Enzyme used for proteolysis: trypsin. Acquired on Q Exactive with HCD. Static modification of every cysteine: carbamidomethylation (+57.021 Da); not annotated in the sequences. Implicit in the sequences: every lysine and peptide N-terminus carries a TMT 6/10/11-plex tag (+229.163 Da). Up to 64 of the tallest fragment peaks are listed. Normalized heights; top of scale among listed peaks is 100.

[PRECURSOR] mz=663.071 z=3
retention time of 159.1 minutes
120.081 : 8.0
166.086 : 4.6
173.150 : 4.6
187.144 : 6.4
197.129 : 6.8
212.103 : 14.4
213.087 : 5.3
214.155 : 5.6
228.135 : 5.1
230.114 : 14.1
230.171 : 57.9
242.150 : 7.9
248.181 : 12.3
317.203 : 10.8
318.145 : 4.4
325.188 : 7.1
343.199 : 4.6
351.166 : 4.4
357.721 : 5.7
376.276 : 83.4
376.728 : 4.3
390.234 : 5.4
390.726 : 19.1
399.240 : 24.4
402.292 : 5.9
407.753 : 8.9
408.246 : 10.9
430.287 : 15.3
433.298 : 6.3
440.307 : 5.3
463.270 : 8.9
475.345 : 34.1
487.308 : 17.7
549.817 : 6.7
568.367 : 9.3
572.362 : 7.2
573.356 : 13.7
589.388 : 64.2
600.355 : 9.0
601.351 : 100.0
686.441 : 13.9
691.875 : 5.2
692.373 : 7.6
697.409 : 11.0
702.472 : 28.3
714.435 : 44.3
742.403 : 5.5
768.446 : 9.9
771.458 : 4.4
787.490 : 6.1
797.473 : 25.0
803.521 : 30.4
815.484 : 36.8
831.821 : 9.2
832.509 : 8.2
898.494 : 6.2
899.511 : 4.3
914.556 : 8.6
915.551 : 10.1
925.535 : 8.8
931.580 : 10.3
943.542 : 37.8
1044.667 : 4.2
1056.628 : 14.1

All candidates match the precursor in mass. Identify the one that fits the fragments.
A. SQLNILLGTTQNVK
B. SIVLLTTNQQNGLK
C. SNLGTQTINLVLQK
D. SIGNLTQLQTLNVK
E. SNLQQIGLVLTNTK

D (SIGNLTQLQTLNVK). The counts of b and y ions that match are 4 for A, 3 for B, 3 for C, 15 for D and 2 for E.

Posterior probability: 99%
Annotation: 376.276 y1 +K | 475.345 y2 +V | 589.388 y3 +N | 702.472 y4 +L | 803.521 y5 +T | 931.580 y6 +Q | 1044.667 y7 +L | 317.203 b1 +S | 430.287 b2 +I | 487.308 b3 +G | 601.351 b4 +N | 714.435 b5 +L | 815.484 b6 +T | 943.542 b7 +Q | 1056.628 b8 +L | 572.362 y3-NH3 | 914.556 y6-NH3 | 697.409 b5-NH3 | 797.473 b6-H2O | 925.535 b7-H2O | 402.292 a2 | 573.356 a4 | 686.441 a5 | 787.490 a6 | 915.551 a7 | 212.103 int TQ-H2O | 214.155 int QL-CO | 228.135 int NL | 230.114 int TQ | 242.150 int QL | 325.188 int LTQ-H2O | 343.199 int LTQ | 230.171 whole tag